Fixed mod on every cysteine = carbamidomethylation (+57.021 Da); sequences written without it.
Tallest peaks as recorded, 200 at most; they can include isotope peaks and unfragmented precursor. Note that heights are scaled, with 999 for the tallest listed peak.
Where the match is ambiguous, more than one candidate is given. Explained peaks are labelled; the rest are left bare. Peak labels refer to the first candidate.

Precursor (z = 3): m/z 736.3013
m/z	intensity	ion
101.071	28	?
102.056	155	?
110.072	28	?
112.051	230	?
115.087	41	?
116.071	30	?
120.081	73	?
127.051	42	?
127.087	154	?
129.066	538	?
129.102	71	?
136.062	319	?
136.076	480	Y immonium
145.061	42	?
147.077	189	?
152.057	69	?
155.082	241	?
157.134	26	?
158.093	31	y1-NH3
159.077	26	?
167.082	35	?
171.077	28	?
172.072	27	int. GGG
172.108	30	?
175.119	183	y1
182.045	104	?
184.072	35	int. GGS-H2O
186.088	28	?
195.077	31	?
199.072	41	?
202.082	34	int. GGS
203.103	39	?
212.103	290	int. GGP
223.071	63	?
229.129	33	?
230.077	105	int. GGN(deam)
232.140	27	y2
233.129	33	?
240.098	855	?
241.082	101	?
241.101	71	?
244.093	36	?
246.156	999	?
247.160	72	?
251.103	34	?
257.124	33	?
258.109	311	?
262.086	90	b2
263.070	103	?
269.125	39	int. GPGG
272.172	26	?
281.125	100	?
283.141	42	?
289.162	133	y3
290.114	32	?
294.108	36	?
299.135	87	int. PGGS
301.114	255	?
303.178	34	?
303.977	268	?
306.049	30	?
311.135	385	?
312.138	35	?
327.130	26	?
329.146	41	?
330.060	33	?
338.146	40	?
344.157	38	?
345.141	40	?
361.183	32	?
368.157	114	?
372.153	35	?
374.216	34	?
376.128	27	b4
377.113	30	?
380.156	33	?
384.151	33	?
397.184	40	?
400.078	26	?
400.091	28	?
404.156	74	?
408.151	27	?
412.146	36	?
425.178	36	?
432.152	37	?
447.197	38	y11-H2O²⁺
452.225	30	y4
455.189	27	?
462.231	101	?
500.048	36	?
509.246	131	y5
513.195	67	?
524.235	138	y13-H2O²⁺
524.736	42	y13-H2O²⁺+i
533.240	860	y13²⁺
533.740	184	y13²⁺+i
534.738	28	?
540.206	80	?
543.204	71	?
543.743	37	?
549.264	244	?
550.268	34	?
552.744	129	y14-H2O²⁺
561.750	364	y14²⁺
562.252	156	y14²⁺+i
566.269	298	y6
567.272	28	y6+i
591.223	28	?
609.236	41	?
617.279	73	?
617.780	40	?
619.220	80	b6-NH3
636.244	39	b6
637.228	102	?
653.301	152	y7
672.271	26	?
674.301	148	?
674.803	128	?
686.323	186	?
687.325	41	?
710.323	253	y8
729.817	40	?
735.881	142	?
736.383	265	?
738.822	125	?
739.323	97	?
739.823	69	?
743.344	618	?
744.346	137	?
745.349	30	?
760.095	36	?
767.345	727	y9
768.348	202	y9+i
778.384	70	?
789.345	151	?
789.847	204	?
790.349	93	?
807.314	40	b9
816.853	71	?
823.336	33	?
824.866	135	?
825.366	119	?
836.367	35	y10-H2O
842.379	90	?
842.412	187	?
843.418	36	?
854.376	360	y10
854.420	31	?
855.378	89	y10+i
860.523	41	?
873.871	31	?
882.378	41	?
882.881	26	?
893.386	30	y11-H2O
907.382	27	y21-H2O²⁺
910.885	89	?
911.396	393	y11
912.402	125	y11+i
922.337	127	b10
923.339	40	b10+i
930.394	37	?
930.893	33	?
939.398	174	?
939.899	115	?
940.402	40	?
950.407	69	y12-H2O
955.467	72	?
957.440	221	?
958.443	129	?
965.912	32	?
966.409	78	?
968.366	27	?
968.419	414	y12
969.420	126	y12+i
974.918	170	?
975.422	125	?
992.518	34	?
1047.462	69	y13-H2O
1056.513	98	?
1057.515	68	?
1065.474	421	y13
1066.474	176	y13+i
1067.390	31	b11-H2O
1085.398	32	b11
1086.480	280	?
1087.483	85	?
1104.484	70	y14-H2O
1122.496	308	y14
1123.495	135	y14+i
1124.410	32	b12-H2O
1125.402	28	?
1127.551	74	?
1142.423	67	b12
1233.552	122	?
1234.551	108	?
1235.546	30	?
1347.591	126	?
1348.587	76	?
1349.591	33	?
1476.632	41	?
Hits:
* NM(ox)GGPYGGGN(deam)YGPGGSGGSGGYGGR	favoured
* N(deam)M(ox)GGPYGGGNYGPGGSGGSGGYGGR	outside chance
Same sequence; the site is what is uncertain.
Neutral mass: 2205.882 Da

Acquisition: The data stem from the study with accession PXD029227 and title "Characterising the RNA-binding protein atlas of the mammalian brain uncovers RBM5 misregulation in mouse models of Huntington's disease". The specimen is from Mus musculus. Experimental condition: material: brain hemisphere dissociated cells; genotype: wild type (R6/2 littermate); treatment: UV cross-linked (254 nm); extract: oligo(dT) pull-down of RNA-bound peptides; method: Q Exactive HF, C18 nanoLC, DDA. Digested with trypsin. Fragmentation technique: HCD.